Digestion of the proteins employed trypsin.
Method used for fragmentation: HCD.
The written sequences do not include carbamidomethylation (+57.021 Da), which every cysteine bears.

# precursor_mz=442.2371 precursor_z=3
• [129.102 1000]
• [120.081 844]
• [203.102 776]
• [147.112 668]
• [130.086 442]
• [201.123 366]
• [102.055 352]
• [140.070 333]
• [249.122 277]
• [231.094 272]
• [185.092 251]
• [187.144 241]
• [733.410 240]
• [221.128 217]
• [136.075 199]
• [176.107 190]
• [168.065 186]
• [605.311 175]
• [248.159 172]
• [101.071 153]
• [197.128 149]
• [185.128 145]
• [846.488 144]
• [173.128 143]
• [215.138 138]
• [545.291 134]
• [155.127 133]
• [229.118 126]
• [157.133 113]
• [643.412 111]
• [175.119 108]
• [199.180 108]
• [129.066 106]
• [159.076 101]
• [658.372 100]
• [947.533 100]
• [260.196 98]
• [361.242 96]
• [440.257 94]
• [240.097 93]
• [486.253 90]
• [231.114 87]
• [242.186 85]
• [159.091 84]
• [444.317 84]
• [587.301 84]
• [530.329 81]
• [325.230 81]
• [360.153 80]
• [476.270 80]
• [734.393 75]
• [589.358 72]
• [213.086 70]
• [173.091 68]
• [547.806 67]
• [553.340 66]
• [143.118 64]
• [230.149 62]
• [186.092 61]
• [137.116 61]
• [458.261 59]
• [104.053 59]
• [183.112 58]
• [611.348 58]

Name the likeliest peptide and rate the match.
TEFTLKEDLTK
ID confidence: 99%

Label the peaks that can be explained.
m/z 147.112: y1
m/z 248.159: y2
m/z 361.242: y3
m/z 476.270: y4
m/z 605.311: y5
m/z 733.410: y6
m/z 846.488: y7
m/z 947.533: y8
m/z 547.806: y9^2+
m/z 231.094: b2
m/z 129.102: y1-H2O
m/z 130.086: y1-NH3
m/z 230.149: y2-H2O
m/z 458.261: y4-H2O
m/z 587.301: y5-H2O
m/z 213.086: b2-H2O
m/z 360.153: b3-H2O
m/z 203.102: a2
m/z 486.253: LKED internal
m/z 102.055: imm E
m/z 120.081: imm F

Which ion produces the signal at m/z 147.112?
At m/z 147.112 the ion is y1, which denotes the last residue (K), charge 1+.

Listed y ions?
y1, y2, y3, y4, y5, y6, y7, y8 and y9.

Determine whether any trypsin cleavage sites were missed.
1 in total, after K6.